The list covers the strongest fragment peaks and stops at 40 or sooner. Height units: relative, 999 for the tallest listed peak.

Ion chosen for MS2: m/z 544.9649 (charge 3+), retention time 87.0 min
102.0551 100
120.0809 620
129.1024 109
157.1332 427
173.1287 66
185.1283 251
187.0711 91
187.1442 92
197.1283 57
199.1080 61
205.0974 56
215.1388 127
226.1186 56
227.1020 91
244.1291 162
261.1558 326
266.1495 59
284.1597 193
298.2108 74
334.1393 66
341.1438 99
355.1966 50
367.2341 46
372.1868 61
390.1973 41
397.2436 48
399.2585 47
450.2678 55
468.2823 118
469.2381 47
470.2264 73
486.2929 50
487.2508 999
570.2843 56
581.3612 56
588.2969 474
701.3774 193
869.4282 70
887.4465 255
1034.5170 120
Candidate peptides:
1. ALITSIFGELTPENK (0.99)
PTMs: none
Monoisotopic mass: 1631.8770 Da
Error: -2.5 ppm
Share of listed intensity explained: 90%
Bonds covered: 11 of 14
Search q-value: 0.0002
Observed mass: 1631.873 Da
Stretches of unproven order: A1-L2, G8-E9, N14-K15
Peak labels:
| m/z | ion |
|---|---|
| 487.2508 | y4 |
| 120.0809 | imm F |
| 588.2969 | y5 |
| 157.1332 | a2 |
| 261.1558 | y2 |
| 887.4465 | y8 |
| 185.1283 | b2 |
| 701.3774 | y6 |
| 244.1291 | y4²⁺ |
| 215.1388 | int(IT) |
| 1034.5170 | y9 |
| 468.2823 | b5-H2O |
| 129.1024 | y1-H2O |
| 102.0551 | imm E |
| 341.1438 | int(PEN) |
| 187.1442 | int(IT-CO) |
| 227.1020 | int(PE) |
| 187.0711 | int(GE) |
| 298.2108 | b3 |
| 470.2264 | y4-NH3 |
| 869.4282 | y8-H2O |
| 334.1393 | int(FGE) |
| 199.1080 | int(TP) |
| 372.1868 | y3-H2O |
| 197.1283 | int(IT-H2O) |
| 570.2843 | y5-H2O |
| 205.0974 | int(FG) |
| 581.3612 | b6-H2O |
| 486.2929 | b5 |
| 469.2381 | y4-H2O |
| 399.2585 | b4 |
| 390.1973 | y3 |

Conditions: This sample is of Drosophila melanogaster origin. Conditions of this sample: strain: w1118; material: sperm from seminal vesicles; time: 7 days old; medium: cornmeal medium. Digestion protease: trypsin. Acquired on Q Exactive.